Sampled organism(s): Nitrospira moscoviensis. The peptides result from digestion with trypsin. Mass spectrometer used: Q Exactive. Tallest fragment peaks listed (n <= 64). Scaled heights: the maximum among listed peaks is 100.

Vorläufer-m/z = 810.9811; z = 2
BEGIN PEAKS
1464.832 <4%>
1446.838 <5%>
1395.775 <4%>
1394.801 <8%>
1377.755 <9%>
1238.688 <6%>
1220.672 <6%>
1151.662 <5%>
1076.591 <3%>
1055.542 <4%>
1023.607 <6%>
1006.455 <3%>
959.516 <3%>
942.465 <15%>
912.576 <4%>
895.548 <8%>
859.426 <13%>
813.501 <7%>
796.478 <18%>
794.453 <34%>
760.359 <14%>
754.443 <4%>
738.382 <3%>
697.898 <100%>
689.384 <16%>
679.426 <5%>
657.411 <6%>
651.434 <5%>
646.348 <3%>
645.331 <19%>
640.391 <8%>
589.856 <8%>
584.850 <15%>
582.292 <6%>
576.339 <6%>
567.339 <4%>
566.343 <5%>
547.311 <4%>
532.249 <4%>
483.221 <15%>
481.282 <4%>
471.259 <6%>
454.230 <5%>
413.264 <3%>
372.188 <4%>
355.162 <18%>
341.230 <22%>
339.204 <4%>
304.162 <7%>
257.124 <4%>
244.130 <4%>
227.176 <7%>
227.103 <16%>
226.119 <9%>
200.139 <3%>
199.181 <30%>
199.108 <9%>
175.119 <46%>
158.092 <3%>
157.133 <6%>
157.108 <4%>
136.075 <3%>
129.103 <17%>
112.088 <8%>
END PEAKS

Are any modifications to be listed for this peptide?
No modification to report.

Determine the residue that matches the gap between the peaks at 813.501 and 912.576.
gap=99.075; residue=valine (V); residue mass=99.068

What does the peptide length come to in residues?
The peptide is 14 residues long.

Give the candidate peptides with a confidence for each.
LIPEQQVGVNIVRR 0.99

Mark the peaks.
* 112.088 = imm(R-NH3)
* 157.108 = y1-H2O
* 158.092 = y1-NH3
* 175.119 = y1
* 199.108 = internal PE-CO
* 199.181 = a2
* 227.103 = internal PE
* 227.176 = b2
* 257.124 = internal QQ
* 355.162 = internal PEQ
* 413.264 = y3-NH3
* 483.221 = internal PEQQ
* 576.339 = y10-NH3 2+
* 582.292 = internal PEQQV
* 584.850 = y10 2+
* 640.391 = y5-NH3
* 657.411 = y5
* 689.384 = y12-NH3 2+
* 697.898 = y12 2+
* 754.443 = y13 2+
* 796.478 = y7-NH3
* 813.501 = y7
* 895.548 = y8-NH3
* 912.576 = y8
* 1023.607 = y9-NH3
* 1151.662 = y10-NH3
* 1377.755 = y12-NH3
* 1394.801 = y12
* 1446.838 = b13